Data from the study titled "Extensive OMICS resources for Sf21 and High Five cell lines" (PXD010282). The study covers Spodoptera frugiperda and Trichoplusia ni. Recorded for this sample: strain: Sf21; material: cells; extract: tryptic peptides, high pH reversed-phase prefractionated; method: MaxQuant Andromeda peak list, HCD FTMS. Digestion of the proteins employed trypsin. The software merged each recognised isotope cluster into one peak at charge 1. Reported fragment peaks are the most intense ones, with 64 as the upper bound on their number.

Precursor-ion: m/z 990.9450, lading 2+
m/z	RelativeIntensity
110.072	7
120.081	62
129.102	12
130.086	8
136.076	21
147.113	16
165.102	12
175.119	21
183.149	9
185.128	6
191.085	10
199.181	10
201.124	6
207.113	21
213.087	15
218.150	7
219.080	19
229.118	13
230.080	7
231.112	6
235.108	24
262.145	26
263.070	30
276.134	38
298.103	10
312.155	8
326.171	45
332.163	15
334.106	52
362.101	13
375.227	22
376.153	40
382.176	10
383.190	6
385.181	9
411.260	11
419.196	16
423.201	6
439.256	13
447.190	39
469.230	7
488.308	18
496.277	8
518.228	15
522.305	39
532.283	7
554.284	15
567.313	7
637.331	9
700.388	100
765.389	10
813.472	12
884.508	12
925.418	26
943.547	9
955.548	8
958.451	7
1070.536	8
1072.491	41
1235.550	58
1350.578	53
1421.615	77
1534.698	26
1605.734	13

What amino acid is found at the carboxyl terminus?
R = arginine.

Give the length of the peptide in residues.
A total of 16 residues.

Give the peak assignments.
175.119 -> y1, 522.305 -> y4, 637.331 -> y5, 765.389 -> y6, 925.418 -> y7, 1072.491 -> y8, 1235.550 -> y9, 1350.578 -> y10, 1421.615 -> y11, 1534.698 -> y12, 1605.734 -> y13, 229.118 -> b2, 376.153 -> b3, 447.190 -> b4, 312.155 -> b3-CH4SO, 383.190 -> b4-CH4SO, 496.277 -> b5-CH4SO, 567.313 -> b6-CH4SO, 201.124 -> a2, 419.196 -> a4, 185.128 -> int. AL, 191.085 -> int. M[Oxidation]A-CO, 219.080 -> int. M[Oxidation]A, 263.070 -> int. DM[Oxidation], 332.163 -> int. M[Oxidation]AL, 334.106 -> int. DM[Oxidation]A, 120.081 -> imm(F), 136.076 -> imm(Y)

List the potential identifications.
IDM[Oxidation]ALADYFC[Carbamidomethyl]QDFISR (confidence 99%)

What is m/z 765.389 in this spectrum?
The peak at m/z 765.389 comes from y6, that is, the last 6 residues (QDFISR), charge 1+.

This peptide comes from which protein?
97 kDa heat shock protein isoform X1 (LOC118263319, A0A9R0E939, Spodoptera frugiperda), residues 239 to 254; number of other genes with the same peptide: 2.